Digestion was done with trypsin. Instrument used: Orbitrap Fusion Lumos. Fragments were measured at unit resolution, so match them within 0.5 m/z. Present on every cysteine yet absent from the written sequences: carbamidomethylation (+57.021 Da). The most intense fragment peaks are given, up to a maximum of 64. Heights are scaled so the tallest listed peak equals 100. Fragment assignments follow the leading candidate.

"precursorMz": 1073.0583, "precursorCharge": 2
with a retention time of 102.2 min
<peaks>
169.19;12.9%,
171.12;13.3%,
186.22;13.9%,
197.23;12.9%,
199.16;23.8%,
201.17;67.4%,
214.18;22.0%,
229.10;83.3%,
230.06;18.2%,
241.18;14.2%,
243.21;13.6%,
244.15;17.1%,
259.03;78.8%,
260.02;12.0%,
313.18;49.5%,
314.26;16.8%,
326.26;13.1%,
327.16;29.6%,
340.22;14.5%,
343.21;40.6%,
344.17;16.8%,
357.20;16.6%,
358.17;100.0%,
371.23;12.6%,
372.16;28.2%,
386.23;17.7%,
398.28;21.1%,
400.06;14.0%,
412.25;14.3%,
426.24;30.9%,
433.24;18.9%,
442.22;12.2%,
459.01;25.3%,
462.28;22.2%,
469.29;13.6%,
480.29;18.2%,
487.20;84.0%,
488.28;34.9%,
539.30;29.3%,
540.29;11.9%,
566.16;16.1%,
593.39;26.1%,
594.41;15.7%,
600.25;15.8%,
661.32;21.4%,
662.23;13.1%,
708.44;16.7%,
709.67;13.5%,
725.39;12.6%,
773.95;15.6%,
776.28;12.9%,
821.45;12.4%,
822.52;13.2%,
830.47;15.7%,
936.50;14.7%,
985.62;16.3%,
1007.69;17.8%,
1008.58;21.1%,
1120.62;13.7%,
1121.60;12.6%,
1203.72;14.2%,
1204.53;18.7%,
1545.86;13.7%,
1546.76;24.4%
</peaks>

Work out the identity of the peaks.
y3	343.21
y4	480.29
y5	593.39
y6	708.44
y7	821.45
y8	936.50
y9	1007.69
y10	1120.62
y14	1545.86
b2	229.10
b3	358.17
b4	487.20
b5	600.25
y3-NH3	326.26
y4-H2O	462.28
b3-H2O	340.22
b4-H2O	469.29
a2	201.17
b4 iso1	488.28

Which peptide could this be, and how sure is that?
1. DLEEIPDNVIADLDIHPVK (99%)

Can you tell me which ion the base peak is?
The annotation at m/z 358.17 is b3, which stands for the first 3 residues (DLE), charge 1+.

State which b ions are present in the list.
b2, b3, b4 and b5.

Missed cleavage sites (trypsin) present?
Missed sites: 0.

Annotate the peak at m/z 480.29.
The peak at m/z 480.29 is y4: the last 4 residues (HPVK), charge 1+.